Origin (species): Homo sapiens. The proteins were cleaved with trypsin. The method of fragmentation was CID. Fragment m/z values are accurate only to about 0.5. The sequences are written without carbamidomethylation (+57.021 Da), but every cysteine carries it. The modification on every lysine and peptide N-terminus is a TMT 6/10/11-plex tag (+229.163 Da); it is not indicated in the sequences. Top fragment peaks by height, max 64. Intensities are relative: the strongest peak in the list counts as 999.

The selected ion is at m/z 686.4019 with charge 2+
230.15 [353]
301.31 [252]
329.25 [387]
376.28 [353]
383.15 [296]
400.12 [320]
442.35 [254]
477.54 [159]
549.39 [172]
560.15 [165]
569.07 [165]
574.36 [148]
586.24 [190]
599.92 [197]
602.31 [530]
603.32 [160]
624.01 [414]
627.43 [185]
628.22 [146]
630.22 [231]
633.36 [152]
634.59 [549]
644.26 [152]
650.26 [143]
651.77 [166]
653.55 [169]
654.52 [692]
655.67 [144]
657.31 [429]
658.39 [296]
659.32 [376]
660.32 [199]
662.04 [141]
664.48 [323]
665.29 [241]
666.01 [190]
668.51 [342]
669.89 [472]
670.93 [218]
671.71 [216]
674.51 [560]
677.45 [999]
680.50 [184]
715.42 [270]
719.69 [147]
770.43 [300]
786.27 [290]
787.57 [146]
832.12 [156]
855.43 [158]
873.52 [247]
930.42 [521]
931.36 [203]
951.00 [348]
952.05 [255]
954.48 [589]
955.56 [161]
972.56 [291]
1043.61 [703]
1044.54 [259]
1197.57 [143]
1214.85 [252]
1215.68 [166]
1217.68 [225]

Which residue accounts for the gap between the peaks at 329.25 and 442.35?
gap=113.10; residue=leucine or isoleucine (L/I); residue mass=113.08

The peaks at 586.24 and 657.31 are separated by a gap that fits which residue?
The spacing of 71.07 matches alanine (A), whose residue mass is 71.04.

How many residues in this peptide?
It has 11 residues.

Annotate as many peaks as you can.
400.12 → y4
586.24 → y6 +SV
657.31 → y7 +A
770.43 → y8 +I
930.42 → y9 +C
1043.61 → y10 +L
329.25 → b1 +V
442.35 → b2 +L
602.31 → b3 +C
715.42 → b4 +I
873.52 → b6 +AS
972.56 → b7 +V
1197.57 → b10 +PGA
383.15 → y4-NH3
855.43 → b6-H2O
954.48 → b7-H2O
301.31 → a1
574.36 → a3
677.45 → precursor-H2O^2
603.32 → b3+i
931.36 → y9+i
955.56 → b7-H2O+i
1044.54 → y10+i

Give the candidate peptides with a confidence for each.
VLCIASVPGAR
Assignment confidence: 99%

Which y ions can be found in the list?
y4, y6, y7, y8, y9 and y10.

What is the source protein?
C-Jun-amino-terminal kinase-interacting protein 4 (SPAG9, O60271), residues 792 to 802.